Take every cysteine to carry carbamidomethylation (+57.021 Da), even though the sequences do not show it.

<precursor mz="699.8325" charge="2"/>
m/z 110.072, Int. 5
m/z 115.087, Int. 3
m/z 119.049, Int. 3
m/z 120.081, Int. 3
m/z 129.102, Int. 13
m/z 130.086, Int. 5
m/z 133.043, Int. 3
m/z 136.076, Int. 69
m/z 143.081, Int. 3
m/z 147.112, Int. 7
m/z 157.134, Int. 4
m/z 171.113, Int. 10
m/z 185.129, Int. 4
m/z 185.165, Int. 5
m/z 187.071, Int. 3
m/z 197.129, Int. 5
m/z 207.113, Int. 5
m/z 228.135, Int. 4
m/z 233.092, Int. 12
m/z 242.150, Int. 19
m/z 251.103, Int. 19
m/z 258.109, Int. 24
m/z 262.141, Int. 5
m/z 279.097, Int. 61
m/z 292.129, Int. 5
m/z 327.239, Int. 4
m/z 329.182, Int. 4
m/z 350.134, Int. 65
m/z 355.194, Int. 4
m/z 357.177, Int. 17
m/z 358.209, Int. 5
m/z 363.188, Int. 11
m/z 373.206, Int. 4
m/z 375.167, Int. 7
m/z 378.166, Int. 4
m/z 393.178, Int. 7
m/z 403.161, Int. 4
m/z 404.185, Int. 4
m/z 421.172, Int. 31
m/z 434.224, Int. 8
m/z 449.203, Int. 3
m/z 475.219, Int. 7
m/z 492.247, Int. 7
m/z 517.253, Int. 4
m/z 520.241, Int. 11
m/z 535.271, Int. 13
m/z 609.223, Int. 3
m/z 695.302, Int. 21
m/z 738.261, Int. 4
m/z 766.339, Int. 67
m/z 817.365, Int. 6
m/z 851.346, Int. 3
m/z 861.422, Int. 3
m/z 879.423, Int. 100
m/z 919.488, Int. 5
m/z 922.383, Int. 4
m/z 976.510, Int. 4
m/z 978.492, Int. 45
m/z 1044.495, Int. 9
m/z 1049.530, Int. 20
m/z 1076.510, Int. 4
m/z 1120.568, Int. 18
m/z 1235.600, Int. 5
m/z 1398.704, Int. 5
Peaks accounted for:
y(8) 879.423
immonium Y 136.076
y(7) 766.339
b(3) 350.134
b(2) 279.097
y(9) 978.492
b(4) 421.172
int. DAA 258.109
y(6) 695.302
y(10) 1049.530
int. AAV 242.150
a(2) 251.103
y(11) 1120.568
int. DAAV 357.177
y(1)-H2O 129.102
y(5) 535.271
y(3) 363.188
b(5) 520.241
int. AV 171.113
y(4) 434.224
a(4) 393.178
y(1) 147.112
a(5) 492.247
y(12) 1235.600
y(2) 262.141
y(1)-NH3 130.086
int. IA-CO 157.134
b(4)-H2O 403.161
int. IA 185.129
int. DA 187.071
int. AA 143.081
immonium C(cam) 133.043
int. AA-CO 115.087
Candidates:
#1 YDAAVIACTATDK 0.99
Elemental formula: C59H95N15O22S
Calculated mass: 1397.6497 Da
Error: +0.5 ppm
Protein: 2,3-bisphosphoglycerate-independent phosphoglycerate mutase (NEMVEDRAFT_v1g183697, A7RZB7)
Measured neutral mass: 1397.650 Da
Stretches of unproven order: none

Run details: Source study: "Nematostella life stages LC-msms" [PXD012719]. Species of origin: Nematostella vectensis. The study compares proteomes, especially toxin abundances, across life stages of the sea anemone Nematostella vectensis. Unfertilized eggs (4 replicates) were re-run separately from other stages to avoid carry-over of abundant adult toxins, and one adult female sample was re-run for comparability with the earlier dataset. Proteolysis was carried out with trypsin. The spectra were recorded on Q Exactive. These are deconvoluted peaks, so an ion of higher charge, the precursor included, can appear at its 1+ m/z.